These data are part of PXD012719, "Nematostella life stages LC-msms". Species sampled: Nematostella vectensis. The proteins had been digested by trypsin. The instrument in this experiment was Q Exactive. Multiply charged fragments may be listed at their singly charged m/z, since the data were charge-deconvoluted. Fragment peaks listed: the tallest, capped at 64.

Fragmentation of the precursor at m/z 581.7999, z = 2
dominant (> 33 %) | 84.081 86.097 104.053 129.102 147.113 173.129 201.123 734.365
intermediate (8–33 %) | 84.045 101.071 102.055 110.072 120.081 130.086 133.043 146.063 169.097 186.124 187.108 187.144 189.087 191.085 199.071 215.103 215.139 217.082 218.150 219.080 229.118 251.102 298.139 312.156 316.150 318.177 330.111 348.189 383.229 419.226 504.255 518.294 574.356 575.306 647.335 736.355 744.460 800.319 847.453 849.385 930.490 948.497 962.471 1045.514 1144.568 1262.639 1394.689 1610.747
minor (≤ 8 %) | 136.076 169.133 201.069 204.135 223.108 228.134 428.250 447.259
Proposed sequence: VDTISEAVGGSK
Estimated confidence: 0.98
Close rivals: none close
Modified residues: none; Molecular formula: C48H83N13O20; Theoretical neutral mass: 1161.5877 Da; Share of listed intensity explained: 45%; Cleavages seen: 8 of 11; From protein: polyribonucleotide nucleotidyltransferase (NEMVEDRAFT_v1g30443, A7RP27)
Peaks accounted for:
imm. E-H2O 84.045
imm. K-NH3 84.081
imm. L/I 86.097
imm. E 102.055
y1-H2O 129.102
y1-NH3 130.086
y1 147.113
a2 187.108
b2 215.103
AVG internal 228.134
b3-H2O 298.139
b3 316.150
y4 348.189
y5 447.259
y6 518.294
y7 647.335
y8 734.365
y9 847.453
y10-H2O 930.490
y10 948.497
y11-H2O 1045.514